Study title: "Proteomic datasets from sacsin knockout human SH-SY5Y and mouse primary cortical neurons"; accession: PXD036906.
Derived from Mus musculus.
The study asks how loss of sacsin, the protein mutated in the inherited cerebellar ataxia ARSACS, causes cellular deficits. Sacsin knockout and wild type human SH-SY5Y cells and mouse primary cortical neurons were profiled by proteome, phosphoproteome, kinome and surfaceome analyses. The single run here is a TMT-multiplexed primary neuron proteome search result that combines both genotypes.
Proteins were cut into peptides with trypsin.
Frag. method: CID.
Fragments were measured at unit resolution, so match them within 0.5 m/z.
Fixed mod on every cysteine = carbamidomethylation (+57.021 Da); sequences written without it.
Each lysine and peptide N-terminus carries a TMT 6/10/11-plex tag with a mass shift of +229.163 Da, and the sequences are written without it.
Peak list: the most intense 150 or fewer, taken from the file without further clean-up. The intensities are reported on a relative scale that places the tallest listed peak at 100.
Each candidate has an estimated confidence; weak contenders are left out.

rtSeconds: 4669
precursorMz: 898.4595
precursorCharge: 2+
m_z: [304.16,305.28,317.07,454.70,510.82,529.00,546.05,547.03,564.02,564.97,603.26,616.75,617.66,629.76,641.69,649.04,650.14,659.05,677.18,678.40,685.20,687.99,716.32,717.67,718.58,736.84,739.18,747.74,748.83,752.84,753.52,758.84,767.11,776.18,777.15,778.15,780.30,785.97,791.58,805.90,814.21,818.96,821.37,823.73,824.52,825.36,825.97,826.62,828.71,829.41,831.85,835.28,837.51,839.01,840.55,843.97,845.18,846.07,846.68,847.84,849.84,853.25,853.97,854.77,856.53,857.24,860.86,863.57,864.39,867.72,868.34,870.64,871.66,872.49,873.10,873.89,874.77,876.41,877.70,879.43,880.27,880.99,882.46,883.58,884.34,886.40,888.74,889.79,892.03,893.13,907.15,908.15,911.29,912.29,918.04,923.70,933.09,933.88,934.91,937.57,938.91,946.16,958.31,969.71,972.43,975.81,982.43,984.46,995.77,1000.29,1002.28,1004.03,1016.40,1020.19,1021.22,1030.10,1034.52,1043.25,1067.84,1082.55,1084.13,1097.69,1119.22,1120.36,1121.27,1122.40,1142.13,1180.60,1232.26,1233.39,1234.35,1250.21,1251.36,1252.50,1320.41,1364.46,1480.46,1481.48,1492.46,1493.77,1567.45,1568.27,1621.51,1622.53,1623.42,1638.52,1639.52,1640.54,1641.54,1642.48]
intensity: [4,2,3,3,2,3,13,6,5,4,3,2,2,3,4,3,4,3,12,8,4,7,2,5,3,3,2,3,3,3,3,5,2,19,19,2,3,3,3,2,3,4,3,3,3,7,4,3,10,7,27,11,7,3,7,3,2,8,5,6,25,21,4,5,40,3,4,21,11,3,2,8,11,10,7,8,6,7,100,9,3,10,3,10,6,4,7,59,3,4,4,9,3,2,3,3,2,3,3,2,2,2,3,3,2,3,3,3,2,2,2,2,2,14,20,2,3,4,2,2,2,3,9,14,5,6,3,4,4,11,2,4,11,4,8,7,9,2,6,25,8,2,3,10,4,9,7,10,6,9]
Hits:
#1 SCSIVMLTELEER	0.99
Monoisotopic mass: 1794.9059 Da
Error: -0.8 ppm
Explained intensity: 14%
Cleavages seen: 5 of 12
Protein match: Receptor-type tyrosine-protein phosphatase alpha (Ptpra, P18052)
Residues: 653-665
Protein's organism: Mus musculus
Residues the ladder does not order: C2-S3, V5-E11
Annotated peaks:
317.07  b1
546.05  y4 or b3-H2O
564.02  b3
659.05  b4-H2O
677.18  b4
776.18  y6 or b5
889.79  parent-H2O^2
1020.19  y8 or b7
1119.22  y9
1492.46  b11
1621.51  b12